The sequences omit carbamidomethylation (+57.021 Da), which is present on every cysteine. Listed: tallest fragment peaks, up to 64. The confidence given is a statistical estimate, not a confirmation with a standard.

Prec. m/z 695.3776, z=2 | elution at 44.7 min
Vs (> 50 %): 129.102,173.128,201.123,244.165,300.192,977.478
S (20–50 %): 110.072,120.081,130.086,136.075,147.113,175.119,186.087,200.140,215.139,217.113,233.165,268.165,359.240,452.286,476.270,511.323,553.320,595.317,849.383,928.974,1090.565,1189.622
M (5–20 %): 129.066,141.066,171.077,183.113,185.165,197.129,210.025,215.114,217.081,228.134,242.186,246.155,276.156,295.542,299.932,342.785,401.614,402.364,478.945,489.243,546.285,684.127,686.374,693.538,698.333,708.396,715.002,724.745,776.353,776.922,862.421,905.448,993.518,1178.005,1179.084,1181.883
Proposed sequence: SIVLKEDESLEK
Estimated probability: 99%
Monoisotopic mass: 1388.7399 Da
Mass error: +0.6 ppm
Explained intensity: 40%
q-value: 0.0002
Protein's organism: Phaffia rhodozyma
Order not fixed by the main ion series: S1-I2, E6-E8, S9-L10
Fragment annotation: 147.113 y1; 276.156 y2; 476.270 y4; 849.383 y7; 977.478 y8; 489.243 y8^2; 1090.565 y9; 1189.622 y10; 595.317 y10^2; 201.123 b2; 300.192 b3; 129.102 y1-H2O; 130.086 y1-NH3; 183.113 b2-H2O; 173.128 a2; 686.374 precursor-H2O^2

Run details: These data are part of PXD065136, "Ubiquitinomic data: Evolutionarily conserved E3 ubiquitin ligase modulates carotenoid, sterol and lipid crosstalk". Sample organism: Phaffia rhodozyma. Sample details: strain: CBS 6938; genotype: wild type; material: cells; time: 12 h culture; extract: K-ε-GG ubiquitin remnant peptide enrichment. The digestion used trypsin. MS instrument: Q Exactive HF-X | fragmentation: HCD.